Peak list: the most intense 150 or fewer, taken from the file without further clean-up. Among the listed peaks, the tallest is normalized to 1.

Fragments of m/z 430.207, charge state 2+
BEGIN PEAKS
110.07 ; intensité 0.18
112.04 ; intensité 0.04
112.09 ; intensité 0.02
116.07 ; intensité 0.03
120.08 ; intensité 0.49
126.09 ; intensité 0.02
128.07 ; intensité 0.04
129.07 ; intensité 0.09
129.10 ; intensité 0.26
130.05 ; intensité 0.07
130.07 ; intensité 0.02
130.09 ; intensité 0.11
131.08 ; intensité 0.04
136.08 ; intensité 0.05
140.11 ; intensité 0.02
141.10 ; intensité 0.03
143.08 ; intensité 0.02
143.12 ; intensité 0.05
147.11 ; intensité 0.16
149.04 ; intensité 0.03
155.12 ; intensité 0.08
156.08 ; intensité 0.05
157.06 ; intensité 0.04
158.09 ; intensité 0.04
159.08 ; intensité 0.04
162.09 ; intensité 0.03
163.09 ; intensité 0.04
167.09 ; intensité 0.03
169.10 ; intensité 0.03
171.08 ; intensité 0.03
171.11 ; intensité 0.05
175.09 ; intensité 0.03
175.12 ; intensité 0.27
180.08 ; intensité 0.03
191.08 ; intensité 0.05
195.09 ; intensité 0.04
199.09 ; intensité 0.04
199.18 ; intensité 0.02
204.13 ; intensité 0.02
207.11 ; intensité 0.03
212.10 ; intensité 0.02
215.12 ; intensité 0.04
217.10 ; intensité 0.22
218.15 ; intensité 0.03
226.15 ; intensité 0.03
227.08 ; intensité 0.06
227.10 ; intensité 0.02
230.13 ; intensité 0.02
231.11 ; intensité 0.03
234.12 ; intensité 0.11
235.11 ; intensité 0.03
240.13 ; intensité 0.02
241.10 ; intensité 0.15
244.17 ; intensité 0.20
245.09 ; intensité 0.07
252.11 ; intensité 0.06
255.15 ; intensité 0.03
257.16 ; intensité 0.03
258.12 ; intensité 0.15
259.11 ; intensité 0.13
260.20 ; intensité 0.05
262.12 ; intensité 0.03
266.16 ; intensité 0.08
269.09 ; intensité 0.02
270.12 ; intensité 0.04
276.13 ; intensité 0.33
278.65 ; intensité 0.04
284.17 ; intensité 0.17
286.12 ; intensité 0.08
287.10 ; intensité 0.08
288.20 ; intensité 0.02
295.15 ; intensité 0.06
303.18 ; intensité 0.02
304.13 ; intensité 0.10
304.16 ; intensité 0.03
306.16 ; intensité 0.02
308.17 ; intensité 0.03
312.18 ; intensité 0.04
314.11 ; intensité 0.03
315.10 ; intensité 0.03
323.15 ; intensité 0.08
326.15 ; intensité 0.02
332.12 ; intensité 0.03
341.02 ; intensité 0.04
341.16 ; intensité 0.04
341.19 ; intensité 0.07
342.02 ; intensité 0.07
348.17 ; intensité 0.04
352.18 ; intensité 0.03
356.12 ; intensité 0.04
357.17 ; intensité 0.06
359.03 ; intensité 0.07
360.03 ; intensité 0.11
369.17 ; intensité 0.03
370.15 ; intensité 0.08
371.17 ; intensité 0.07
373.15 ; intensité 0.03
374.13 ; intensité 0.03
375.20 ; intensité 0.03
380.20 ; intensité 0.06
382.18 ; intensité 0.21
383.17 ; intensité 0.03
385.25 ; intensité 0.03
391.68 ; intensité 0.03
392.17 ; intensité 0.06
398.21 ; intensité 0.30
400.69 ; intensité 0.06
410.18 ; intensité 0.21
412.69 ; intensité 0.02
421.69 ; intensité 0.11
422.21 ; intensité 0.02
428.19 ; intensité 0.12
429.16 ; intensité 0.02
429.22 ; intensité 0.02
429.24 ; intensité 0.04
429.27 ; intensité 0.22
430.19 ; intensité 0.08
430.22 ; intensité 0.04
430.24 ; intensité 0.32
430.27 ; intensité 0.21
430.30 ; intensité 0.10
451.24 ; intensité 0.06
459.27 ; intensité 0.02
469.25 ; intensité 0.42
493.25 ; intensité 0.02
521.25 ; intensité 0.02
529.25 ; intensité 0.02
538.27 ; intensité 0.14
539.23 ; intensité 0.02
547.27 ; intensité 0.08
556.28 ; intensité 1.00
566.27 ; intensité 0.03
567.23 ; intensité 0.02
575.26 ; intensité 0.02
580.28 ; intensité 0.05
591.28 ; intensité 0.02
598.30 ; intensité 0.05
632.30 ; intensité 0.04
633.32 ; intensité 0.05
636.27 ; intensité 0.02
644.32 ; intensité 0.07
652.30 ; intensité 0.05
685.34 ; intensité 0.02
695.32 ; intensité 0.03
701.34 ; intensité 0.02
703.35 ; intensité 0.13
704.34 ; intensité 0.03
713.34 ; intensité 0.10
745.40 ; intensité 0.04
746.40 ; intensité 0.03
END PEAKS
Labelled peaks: {"147.11": "y1 +K", "284.17": "y2 +H", "341.19": "y3 +G", "398.21": "y4 +G", "469.25": "y5 +A", "556.28": "y6 +S", "278.65": "y6^2", "703.35": "y7 +F", "352.18": "y7^2", "157.06": "b1 +[Acetyl]-N", "304.13": "b2 +F", "129.10": "y1-H2O", "130.09": "y1-NH3", "266.16": "y2-H2O", "380.20": "y4-H2O", "538.27": "y6-H2O", "685.34": "y7-H2O", "286.12": "b2-H2O", "287.10": "b2-NH3", "373.15": "b3-H2O", "374.13": "b3-NH3", "129.07": "a1", "276.13": "a2", "421.69": "p-NH3^2", "131.08": "SA-CO internal", "159.08": "SA internal", "167.09": "GH-CO internal", "195.09": "GH internal", "207.11": "FS-CO internal", "217.10": "FS-H2O internal", "235.11": "FS internal", "252.11": "GGH internal", "323.15": "AGGH internal", "110.07": "imm. H", "120.08": "imm. F"}
Candidates: {"[Acetyl]-NFSAGGHK": "99%"}
PTMs: acetylation on the N-terminus
Backbone bonds with an ion: 7 of 7
Source protein: Non-selective voltage-gated ion channel VDAC3 (VDAC3, Q9Y277)
Residues: 267-274
Organism: Homo sapiens
Residues the ladder does not order: none

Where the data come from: organism=Homo sapiens. The sample: clinical group: histologically normal; time: adult; material: ovary; extract: SDS-PAGE gel protein fractionation; method: gel fractionation, LTQ Orbitrap Elite; fraction: 20. Peptides were produced with trypsin as the protease. Fragmentation was carried out by HCD.